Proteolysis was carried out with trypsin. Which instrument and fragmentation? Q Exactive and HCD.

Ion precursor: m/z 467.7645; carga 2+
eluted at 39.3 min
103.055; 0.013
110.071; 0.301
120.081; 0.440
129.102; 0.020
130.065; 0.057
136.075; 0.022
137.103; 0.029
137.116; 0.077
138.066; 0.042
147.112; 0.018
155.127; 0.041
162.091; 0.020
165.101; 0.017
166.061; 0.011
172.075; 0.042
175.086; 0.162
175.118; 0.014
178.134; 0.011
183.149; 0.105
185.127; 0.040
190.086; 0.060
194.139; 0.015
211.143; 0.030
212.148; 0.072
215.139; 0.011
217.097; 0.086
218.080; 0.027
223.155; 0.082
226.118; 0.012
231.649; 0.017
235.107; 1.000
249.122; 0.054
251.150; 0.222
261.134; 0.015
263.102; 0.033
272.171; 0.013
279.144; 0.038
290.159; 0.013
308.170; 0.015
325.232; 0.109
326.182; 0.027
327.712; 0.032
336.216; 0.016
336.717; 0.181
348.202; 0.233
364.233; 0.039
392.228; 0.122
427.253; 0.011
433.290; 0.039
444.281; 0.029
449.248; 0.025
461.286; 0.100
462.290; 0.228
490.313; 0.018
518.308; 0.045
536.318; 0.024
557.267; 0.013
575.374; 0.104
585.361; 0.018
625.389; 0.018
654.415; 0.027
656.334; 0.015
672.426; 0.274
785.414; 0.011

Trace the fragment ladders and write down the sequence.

The uncharged mass of the precursor at m/z 467.7645 (2+) is 933.514 Da.

Starting from water plus a proton (19.018), the y series reads from the C-terminus:
y1 155.127: +136.109 = K(+8.01)
y2 212.148: +57.021 = G
y3 325.232: +113.084 = L/I
y4 462.290: +137.058 = H
y5 575.374: +113.084 = L/I
y6 672.426: +97.052 = P
From the last y ion to the whole peptide (MH+): 262.10 = tentatively D + F, or M + M, order unknown

These steps get as far as (262.10 Da)PLHLGK[Label:13C(6)15N(2)], leaving the gaps open. L stands for leucine or isoleucine, which have the same mass.

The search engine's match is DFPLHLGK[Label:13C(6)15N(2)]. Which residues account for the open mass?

DF weighs 262.095, for the gap of 262.10.
Its calculated mass is 933.516 Da, and the precursor gives 933.514.

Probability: 99%
Peak labels:
155.127,y_1
212.148,y_2
325.232,y_3
462.290,y_4
231.649,y_4^2
575.374,y_5
672.426,y_6
336.717,y_6^2
263.102,b_2
137.116,y_1-18
194.139,y_2-18
444.281,y_4-18
235.107,a_2
183.149,internal-PL-28
211.143,internal-PL
223.155,internal-LH-28
251.150,internal-LH
308.170,internal-HLG
348.202,internal-PLH
364.233,internal-LHL
461.286,internal-PLHL
518.308,internal-PLHLG
110.071,imm. H
120.081,imm. F